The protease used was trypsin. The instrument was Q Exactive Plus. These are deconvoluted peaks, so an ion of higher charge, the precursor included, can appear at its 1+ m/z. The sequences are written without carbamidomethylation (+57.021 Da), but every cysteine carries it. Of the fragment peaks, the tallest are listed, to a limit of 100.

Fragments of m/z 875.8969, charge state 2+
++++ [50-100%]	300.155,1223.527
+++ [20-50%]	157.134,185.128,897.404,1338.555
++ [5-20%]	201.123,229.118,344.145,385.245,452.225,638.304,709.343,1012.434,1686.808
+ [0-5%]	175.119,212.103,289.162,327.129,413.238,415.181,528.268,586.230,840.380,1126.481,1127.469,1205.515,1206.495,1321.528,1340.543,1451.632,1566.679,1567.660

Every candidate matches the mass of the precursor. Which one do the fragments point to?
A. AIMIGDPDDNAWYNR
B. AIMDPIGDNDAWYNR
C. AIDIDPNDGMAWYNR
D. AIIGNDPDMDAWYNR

Answer: C
Count of matched b and y ions: 8 for A, 9 for B, 16 for C and 8 for D.

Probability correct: 99%
Peaks accounted for: y10 1223.527 | b3 300.155 | a2 157.134 | y7 897.404 | y11 1338.555 | b2 185.128 | int. ID-CO 201.123 | int. ID 229.118 | y3 452.225 | y5 709.343 | y4 638.304 | int. DID 344.145 | a4 385.245 | y8 1012.434 | int. DPN 327.129 | y1 175.119 | y2 289.162 | y10-NH3 1206.495 | y9 1126.481 | y12 1451.632 | b5 528.268 | int. PN 212.103 | b4 413.238 | y11-NH3 1321.528 | y6 840.380 | int. PNDGMA 586.230 | y10-H2O 1205.515